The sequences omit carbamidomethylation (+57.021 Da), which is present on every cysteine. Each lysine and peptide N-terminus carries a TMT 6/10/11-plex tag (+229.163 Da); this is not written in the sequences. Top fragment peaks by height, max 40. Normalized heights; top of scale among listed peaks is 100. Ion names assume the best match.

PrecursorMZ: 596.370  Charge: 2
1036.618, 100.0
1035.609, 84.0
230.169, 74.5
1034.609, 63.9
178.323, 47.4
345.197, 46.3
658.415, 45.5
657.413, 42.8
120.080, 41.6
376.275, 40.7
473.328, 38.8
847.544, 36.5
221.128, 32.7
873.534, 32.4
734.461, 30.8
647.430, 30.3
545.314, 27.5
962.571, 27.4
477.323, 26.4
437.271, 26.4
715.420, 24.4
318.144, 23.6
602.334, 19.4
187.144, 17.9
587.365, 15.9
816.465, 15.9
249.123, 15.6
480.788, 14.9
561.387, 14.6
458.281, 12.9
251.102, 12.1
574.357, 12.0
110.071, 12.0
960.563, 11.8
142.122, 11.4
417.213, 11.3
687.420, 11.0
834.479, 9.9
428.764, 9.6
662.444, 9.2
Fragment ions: [(376.275, "y1"), (477.323, "y2"), (647.430, "y4"), (734.461, "y5"), (847.544, "y6"), (345.197, "b1"), (458.281, "b2"), (545.314, "b3"), (715.420, "b5"), (816.465, "b6"), (687.420, "a5"), (587.365, "precursor-H2O++"), (230.169, "whole tag")]
Candidates, best first: {"DLSVATK": "weak", "DISVATK": "weak"}
These differ only by I and L, which have the same mass.
Neutral mass: 1190.725 Da

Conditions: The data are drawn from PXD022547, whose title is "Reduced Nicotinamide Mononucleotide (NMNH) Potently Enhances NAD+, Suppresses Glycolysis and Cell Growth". In terms of species, the sample is from Homo sapiens. Sample details: material: cultured cells. The digesting enzyme was trypsin. How were the spectra acquired? On Orbitrap Fusion Lumos, using HCD.